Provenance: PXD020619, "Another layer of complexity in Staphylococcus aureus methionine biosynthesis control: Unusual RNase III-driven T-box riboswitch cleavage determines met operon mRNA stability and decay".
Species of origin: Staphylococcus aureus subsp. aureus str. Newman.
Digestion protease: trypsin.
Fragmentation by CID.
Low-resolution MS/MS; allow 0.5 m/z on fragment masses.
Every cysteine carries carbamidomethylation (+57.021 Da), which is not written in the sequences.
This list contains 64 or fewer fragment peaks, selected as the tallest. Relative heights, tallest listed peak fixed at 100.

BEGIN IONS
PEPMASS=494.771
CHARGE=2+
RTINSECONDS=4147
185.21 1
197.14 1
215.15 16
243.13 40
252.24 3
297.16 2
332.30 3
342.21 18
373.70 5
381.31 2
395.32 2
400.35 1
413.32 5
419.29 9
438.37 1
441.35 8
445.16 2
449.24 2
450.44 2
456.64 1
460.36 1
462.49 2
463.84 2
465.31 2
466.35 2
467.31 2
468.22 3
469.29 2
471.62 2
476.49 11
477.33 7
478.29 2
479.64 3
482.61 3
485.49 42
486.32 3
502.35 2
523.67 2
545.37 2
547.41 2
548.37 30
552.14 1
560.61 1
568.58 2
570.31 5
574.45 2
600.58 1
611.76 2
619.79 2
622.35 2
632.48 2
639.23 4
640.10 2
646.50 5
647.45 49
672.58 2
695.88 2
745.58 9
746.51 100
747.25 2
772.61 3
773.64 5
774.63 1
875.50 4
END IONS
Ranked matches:
1. LEVVESFR[Label:13C(6)15N(4)] (99%)
Chemical formula: C38[13C]6H71N7[15N]4O14
Monoisotopic mass: 987.5265 Da
Backbone bonds with an ion: 6 of 7
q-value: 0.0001
Precursor neutral mass: 987.527 Da
Stretches of unproven order: F7-R8
Ion assignments:
746.51  y6
647.45  y5
485.49  p-H2O++
243.13  b2
548.37  y4
342.21  b3
215.15  a2
419.29  y3
441.35  b4
373.70  y6++
413.32  a4
570.31  b5
875.50  y7
332.30  y2